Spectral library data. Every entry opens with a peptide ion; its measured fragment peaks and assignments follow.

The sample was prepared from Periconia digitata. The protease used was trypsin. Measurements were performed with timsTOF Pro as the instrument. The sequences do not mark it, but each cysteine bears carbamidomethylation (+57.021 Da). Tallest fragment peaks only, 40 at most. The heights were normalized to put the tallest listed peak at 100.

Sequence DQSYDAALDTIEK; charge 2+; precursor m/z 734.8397
244.091, 11 "b2" | 313.110, 10 "b3-H2O" | 331.119, 13 "b3" | 459.151, 9 | 476.177, 9 "b4-H2O" | 477.160, 4 "b4-NH3" | 490.282, 8 "y4" | 548.192, 4
574.170, 4 | 588.265, 4 | 592.184, 9 "b5-NH3" | 605.308, 30 "y5" | 609.209, 12 "b5" | 619.224, 4 | 645.213, 6 | 662.232, 9 "b6-H2O"
668.824, 4 | 677.305, 4 | 680.248, 10 "b6" | 700.321, 4 | 718.393, 48 "y6" | 751.285, 10 "b7" | 789.432, 71 "y7" | 819.372, 4
846.359, 6 "b8-H2O" | 860.465, 55 "y8" | 864.359, 7 "b8" | 975.493, 100 "y9" | 1080.461, 4 | 1138.556, 56 "y10" | 1140.563, 7 | 1175.520, 4 "b11-H2O"
1207.581, 6 "y11-H2O" | 1225.587, 98 "y11" | 1363.635, 10 | 1389.632, 4 | 1433.634, 27 | 1450.658, 55 | 1452.658, 9 | 1468.666, 41 "prec"
Conf.: very high, 99%